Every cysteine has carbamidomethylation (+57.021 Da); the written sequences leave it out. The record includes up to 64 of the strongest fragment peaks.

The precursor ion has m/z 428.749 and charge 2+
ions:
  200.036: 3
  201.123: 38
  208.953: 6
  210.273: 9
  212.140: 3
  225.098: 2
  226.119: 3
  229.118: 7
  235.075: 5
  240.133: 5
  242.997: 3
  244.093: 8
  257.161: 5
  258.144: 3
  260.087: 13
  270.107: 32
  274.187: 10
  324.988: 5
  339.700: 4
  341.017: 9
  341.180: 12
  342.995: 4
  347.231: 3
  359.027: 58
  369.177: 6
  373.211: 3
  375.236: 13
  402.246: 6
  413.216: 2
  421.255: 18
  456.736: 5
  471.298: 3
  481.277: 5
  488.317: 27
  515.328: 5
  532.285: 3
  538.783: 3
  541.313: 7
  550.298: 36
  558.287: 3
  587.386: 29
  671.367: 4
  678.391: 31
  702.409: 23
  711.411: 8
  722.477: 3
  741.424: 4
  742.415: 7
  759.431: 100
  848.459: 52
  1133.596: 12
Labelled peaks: [(274.187, "y2"), (375.236, "y3"), (488.317, "y4"), (587.386, "y5"), (702.409, "y6"), (759.431, "y7"), (270.107, "b3"), (369.177, "b4"), (257.161, "y2-NH3"), (471.298, "y4-NH3"), (741.424, "y7-H2O"), (742.415, "y7-NH3"), (341.180, "a4")]
Candidate: PGDVITVR 99%
Matched intensity: 41%
Measured neutral mass: 855.483 Da
Residues the ladder does not order: V7-R8

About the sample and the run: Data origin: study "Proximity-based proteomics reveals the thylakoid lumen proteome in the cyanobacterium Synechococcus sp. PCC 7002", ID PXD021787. Species listed for the study: Synechococcus sp. and Picosynechococcus sp. PCC 7002. The sample: strain: PCC 7002; material: cells; medium: A+ medium, 37 °C, continuous light; treatment: biotin-phenol 2.5 mM 30 min then H2O2 10 mM 1 min (APEX2 labelling); extract: streptavidin enrichment of biotinylated proteins, on-bead trypsin digest. The protein sample was treated with trypsin for digestion. Spectra from Q Exactive HF-X. Processing: isotope clusters collapsed and converted to charge 1; other peaks left as measured.